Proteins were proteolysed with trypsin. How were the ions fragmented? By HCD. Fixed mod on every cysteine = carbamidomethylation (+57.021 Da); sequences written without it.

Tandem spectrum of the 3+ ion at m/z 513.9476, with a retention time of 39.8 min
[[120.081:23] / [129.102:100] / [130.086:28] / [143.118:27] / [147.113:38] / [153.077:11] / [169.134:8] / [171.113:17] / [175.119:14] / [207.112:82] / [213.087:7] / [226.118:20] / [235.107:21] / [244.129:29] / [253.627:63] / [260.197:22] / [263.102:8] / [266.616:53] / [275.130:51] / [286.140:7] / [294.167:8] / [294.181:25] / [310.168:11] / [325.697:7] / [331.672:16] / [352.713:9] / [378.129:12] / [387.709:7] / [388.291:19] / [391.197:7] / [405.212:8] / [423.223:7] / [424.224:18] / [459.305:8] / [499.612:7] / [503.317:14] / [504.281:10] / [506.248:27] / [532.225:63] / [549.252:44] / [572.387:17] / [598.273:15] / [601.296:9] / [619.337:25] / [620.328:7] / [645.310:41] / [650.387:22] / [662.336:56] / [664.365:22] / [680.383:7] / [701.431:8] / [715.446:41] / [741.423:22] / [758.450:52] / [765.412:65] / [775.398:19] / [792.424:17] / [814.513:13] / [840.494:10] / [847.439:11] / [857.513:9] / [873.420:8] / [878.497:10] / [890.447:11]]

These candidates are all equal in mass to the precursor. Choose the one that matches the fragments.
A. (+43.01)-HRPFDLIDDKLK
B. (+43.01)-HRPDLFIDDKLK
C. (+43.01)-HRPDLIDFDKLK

C
In terms of matched b and y ions, the counts are 6 for A, 11 for B and 14 for C.

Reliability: 99%
What each peak is:
ion	m/z
immonium F	120.081
y1-H2O	129.102
y1-NH3	130.086
y1	147.113
a1	153.077
internal PD	213.087
internal DF-CO	235.107
internal DK	244.129
y2	260.197
internal DF	263.102
b4-NH3++	266.616
b4++	275.130
y5++	325.697
b5++	331.672
internal DFD	378.129
y3	388.291
internal FDK	391.197
y4	503.317
internal FDKL	504.281
b4-NH3	532.225
b4	549.252
b5-NH3	645.310
y5	650.387
b5	662.336
y11++	680.383
y6	765.412
b7-NH3	873.420
y7	878.497
b7	890.447